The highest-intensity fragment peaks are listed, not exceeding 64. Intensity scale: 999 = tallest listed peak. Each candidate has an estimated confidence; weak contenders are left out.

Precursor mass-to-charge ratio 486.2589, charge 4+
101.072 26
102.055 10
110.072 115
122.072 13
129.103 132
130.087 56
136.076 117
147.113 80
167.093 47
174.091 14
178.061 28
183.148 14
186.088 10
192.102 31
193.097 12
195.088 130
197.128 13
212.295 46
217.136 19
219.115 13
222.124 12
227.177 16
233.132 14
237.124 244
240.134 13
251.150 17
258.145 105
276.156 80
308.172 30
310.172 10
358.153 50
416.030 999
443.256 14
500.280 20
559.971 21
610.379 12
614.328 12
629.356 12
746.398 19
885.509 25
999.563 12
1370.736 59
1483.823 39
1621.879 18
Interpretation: TYGHLNASVNPLRKDEK [99%]
Molecular formula: C84H136N26O27
Mass error: -0.2 ppm
Matched intensity: 44%
Backbone bonds with an ion: 8 of 16
From protein: 2-oxoglutarate dehydrogenase E1 component (odhA, P23129)
Protein positions: 87-103
Precursor neutral mass: 1941.006 Da
Order not fixed by the main ion series: G3-H4, N6-V9, P11-D15
Ion assignments:
Imm-E: 102.055
Imm-H: 110.072
y1-H2O: 129.103
y1-NH3: 130.087
Imm-Y: 136.076
y1: 147.113
a2: 237.124
y2-H2O: 258.145
y2: 276.156
int(GHL): 308.172
int(YGH): 358.153
y7^2: 443.256
y8^2: 500.280
y15^3: 559.971
y16^3: 614.328
y7: 885.509
y8: 999.563
y12: 1370.736
y13: 1483.823

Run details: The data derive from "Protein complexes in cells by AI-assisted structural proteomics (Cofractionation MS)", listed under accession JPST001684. Origin (species): Bacillus subtilis subsp. subtilis str. 168. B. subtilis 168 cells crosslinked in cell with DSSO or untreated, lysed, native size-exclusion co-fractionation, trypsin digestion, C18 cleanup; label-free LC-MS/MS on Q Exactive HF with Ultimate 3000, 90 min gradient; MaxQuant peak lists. Sample details: strain: 168. enzyme=trypsin.